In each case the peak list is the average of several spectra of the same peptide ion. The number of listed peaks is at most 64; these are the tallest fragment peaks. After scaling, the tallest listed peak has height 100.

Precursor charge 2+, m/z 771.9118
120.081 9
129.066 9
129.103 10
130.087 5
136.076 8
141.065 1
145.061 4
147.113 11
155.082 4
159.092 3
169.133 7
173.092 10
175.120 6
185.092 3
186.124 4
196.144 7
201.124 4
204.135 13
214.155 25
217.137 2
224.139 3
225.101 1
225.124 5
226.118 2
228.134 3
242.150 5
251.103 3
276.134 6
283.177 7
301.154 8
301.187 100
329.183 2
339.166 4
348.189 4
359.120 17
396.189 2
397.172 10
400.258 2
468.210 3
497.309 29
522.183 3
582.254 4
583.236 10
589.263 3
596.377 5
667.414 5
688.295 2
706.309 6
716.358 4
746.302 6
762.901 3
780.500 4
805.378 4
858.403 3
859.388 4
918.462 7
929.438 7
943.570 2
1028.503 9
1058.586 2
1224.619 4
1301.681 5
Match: QIN[Deamidated]GADYLAVPVPGK
Certainty: 0.99
Competing matches: none
Elemental formula: C70H111N17O22; Calculated mass: 1541.8090 Da; Backbone bonds with an ion: 11 of 14; Residues whose order the peaks leave open: Q1-I2, N3-A5
Matched peaks:
129.066: int. GA
129.103: y1-H2O
130.087: y1-NH3
136.076: immonium Y
147.113: y1
155.082: int. PG
186.124: y2-H2O
204.135: y2
214.155: a2
224.139: b2-H2O
225.124: b2-NH3
242.150: b2
283.177: y3-H2O
301.187: y3
329.183: a3
339.166: b3-H2O
348.189: int. YLA
359.120: int. N[Deamidated]GAD
396.189: b4-H2O
397.172: b4-NH3
400.258: y4
468.210: b5-NH3
497.309: y5
582.254: b6-H2O
583.236: b6-NH3
596.377: y6
667.414: y7
746.302: b7-NH3
762.901: prec-H2O++
780.500: y8
858.403: b8-H2O
859.388: b8-NH3
929.438: b9-H2O
943.570: y9
1028.503: b10-H2O
1058.586: y10
1224.619: b12-H2O
1301.681: y13

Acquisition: Organism of origin: Escherichia coli. The peptide ions were fragmented by HCD.